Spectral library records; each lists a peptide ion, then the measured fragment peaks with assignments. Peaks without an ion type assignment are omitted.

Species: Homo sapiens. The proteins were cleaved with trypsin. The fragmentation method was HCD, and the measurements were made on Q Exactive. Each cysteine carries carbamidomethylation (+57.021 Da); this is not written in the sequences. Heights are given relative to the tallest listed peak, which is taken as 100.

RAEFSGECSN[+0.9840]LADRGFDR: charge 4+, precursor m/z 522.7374
    (133.044, 19) [C(cam) immonium]
    (158.093, 6) [y1-17]
    (159.077, 8) [internal-GE-28]
    (173.093, 15) [internal-AE-28]
    (175.120, 62) [y1]
    (187.072, 16) [internal-GE]
    (201.086, 8) [internal-AE]
    (228.146, 8) [b2]
    (287.144, 9) [b5-18^2]
    (325.673, 49) [y5^2]
    (329.193, 12) [a3]
    (357.189, 52) [b3]
    (363.098, 6) [internal-CSN[+0.9840]]
    (383.186, 15) [y6^2]
    (418.705, 25) [y7^2]
    (466.737, 6) [y8-17^2]
    (475.248, 100) [y8^2]
    (494.237, 14) [y4]
    (504.259, 35) [b4]
    (532.762, 42) [y9^2]
    (563.297, 15) [a5]
    (567.270, 9) [y10-18^2]
    (573.280, 19) [b5-18]
    (576.278, 68) [y10^2]
    (591.292, 27) [b5]
    (620.318, 14) [a6]
    (630.300, 7) [b6-18]
    (633.316, 6) [y5-17]
    (647.779, 9) [y11-17^2]
    (648.312, 62) [b6]
    (656.293, 53) [y11^2]
    (720.815, 7) [y12^2]
    (748.346, 7) [y6-17]
    (777.355, 40) [b7]
    (819.374, 12) [y7-17]
ID confidence: 99%

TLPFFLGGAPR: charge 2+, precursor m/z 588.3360
    (158.093, 2) [y1-17]
    (175.120, 11) [y1]
    (187.145, 71) [a2]
    (197.129, 1) [b2-18]
    (215.141, 11) [b2]
    (217.134, 73) [internal-PF-28]
    (233.166, 5) [internal-FL-28]
    (245.129, 66) [internal-PF]
    (255.146, 13) [y2-17]
    (261.162, 1) [internal-FL]
    (267.150, 2) [internal-FF-28]
    (272.173, 5) [y2]
    (295.147, 3) [internal-FF]
    (343.211, 1) [y3]
    (392.198, 36) [internal-PFF]
    (400.229, 11) [y4]
    (440.228, 1) [y5-17]
    (457.254, 79) [y5]
    (481.269, 21) [y9^2]
    (505.282, 4) [internal-LPFF]
    (570.338, 61) [y6]
    (717.406, 100) [y7]
    (864.477, 39) [y8]
    (961.528, 71) [y9]
ID confidence: 99%